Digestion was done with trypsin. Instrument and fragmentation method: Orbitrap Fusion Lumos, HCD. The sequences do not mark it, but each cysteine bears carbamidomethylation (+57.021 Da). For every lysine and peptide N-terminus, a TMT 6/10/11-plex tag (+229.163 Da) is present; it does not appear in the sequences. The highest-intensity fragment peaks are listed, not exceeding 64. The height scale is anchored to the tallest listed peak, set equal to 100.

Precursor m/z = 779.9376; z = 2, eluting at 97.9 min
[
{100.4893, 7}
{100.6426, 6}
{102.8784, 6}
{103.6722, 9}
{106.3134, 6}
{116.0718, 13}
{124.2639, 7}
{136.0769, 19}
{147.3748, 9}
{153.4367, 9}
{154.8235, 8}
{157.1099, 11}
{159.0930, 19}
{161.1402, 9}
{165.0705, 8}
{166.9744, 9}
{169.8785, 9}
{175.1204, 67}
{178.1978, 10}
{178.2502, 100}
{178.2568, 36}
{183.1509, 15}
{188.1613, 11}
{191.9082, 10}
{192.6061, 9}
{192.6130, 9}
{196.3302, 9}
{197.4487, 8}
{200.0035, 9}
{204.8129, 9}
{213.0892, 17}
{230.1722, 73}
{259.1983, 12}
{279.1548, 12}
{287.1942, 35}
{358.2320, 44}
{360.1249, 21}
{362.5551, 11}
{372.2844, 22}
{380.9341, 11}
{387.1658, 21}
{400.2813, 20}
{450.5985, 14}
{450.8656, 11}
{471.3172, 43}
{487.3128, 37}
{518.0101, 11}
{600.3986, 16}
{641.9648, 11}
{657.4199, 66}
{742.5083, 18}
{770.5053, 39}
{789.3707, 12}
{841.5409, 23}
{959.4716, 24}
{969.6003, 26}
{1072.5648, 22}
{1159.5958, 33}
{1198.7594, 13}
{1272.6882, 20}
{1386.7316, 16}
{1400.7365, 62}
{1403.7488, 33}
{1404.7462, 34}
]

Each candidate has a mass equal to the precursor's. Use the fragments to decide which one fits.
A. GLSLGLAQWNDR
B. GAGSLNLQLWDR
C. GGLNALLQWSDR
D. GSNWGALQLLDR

A
Tally of matched b and y ions: 14 for A, 4 for B, 3 for C and 3 for D.

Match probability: 99%
Peaks accounted for: 157.11 y(1)-H2O | 159.09 imm. W | 175.12 y(1) | 230.17 tag ion | 259.20 a(1) | 287.19 b(1) | 372.28 a(2) | 387.17 y(3)-NH3 | 400.28 b(2) | 487.31 b(3) | 600.40 b(4) | 657.42 b(5) | 742.51 a(6) | 770.51 b(6) | 789.37 y(6) | 841.54 b(7) | 959.47 y(8) | 969.60 b(8) | 1072.56 y(9) | 1159.60 y(10) | 1272.69 y(11)